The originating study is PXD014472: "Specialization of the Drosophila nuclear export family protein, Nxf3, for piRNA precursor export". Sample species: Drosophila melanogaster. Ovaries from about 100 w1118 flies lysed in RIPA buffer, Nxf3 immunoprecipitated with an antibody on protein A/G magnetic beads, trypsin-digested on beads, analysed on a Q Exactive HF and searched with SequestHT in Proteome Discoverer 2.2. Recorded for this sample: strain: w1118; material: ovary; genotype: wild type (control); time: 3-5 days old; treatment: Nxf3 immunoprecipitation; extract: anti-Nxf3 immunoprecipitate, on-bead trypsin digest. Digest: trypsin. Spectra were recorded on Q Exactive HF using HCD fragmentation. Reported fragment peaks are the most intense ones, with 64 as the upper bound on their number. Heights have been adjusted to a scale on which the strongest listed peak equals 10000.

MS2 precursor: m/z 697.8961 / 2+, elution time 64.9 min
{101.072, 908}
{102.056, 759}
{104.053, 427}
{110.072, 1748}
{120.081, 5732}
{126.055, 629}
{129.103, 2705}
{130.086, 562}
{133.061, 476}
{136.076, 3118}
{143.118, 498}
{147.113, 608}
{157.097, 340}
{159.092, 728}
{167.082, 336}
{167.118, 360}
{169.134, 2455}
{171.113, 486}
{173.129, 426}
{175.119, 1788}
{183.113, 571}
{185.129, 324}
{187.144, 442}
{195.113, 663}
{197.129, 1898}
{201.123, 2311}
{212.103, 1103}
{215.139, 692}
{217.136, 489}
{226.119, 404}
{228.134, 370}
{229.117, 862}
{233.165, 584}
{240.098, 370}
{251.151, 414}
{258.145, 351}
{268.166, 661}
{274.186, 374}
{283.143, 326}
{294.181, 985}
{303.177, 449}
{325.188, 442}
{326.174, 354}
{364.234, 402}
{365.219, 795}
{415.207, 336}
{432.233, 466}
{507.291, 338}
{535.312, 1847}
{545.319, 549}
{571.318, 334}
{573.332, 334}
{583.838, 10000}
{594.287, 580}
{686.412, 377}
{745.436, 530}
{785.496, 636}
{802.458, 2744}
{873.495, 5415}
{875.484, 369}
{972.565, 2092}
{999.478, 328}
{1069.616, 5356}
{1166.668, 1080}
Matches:
1) DLPPVAGSIIWAR	confident
Modified residues: none
Formula: C65H103N17O17
Calculated mass: 1393.7718 Da
Explained intensity: 62%
Bonds covered: 9 of 12
Protein: Dynein heavy chain, cytoplasmic (Dhc64C, P37276)
Protein positions: 634-646
Species: Drosophila melanogaster
Precursor neutral mass: 1393.778 Da
Order taken from the database: D1-L2, S8-I9, W11-A12
Peak annotations:
ion	m/z
y1	175.119
y3	432.233
y4	545.319
y6	745.436
y7	802.458
y8	873.495
y9	972.565
y10	1069.616
y10^2	535.312
y11	1166.668
y11^2	583.838
b2	229.117
b3	326.174
y3-NH3	415.207
a2	201.123
internal-VA-CO	143.118
internal-PP-CO	167.118
internal-PV-CO	169.134
internal-VA	171.113
internal-PP	195.113
internal-PV	197.129
internal-VAG	228.134
internal-GSI	258.145
internal-PVA	268.166
internal-PPV	294.181
internal-PVAG	325.188
internal-PPVA	365.219
imm W	159.092